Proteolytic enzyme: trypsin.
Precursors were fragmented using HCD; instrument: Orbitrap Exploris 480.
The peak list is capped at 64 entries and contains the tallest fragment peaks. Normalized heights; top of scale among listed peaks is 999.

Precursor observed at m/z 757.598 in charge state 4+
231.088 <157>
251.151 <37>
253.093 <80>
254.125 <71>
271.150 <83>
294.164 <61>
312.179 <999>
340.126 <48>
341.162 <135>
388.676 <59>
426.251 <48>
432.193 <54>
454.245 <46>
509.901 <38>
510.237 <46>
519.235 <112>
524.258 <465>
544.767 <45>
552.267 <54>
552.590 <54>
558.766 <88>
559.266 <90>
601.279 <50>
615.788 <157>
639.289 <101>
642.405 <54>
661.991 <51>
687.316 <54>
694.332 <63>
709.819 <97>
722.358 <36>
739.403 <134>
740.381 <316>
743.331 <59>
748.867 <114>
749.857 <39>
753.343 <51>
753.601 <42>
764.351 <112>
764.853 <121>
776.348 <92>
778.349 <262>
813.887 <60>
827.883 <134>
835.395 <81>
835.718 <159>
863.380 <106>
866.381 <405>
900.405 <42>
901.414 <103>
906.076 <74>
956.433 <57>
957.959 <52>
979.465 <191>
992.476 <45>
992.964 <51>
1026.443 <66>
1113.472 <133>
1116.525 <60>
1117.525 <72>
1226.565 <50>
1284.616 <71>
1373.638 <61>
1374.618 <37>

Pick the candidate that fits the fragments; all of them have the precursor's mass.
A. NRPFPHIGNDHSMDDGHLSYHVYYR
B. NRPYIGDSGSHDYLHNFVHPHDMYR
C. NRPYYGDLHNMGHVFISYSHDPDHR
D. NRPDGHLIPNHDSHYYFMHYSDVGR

C: NRPYYGDLHNMGHVFISYSHDPDHR.

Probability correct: 0.99
Explained peaks: y2 = 312.179 | y4 = 524.258 | b7 = 866.381 | b13(2+) = 778.349 | b8 = 979.465 | b10(2+) = 615.788 | b14(2+) = 827.883 | y9 = 1113.472 | b13(3+) = 519.235 | y7 = 863.380 | b15(2+) = 901.414 | y5 = 639.289 | b12(2+) = 709.819 | y6 = 776.348 | b9(2+) isotope = 559.266 | b9(2+) = 558.766 | b2 = 271.150 | internal-HD = 253.093 | b23(3+) = 906.076 | b19-H2O(2+) = 1117.525 | b2-NH3 = 254.125 | y8 = 1026.443 | b5 = 694.332 | y11 = 1373.638 | b9 = 1116.525 | y6(2+) = 388.676 | y16(2+) = 956.433 | y7(2+) = 432.193 | y11(2+) = 687.316 | b16(2+) = 957.959 | prec-NH3(4+) = 753.343 | b17-NH3(2+) = 992.964 | b15(3+) = 601.279 | y10 = 1226.565 | internal-SHD = 340.126 | b17-H2O(2+) = 992.476 | prec-NH3(4+) isotope = 753.601 | internal-LH = 251.151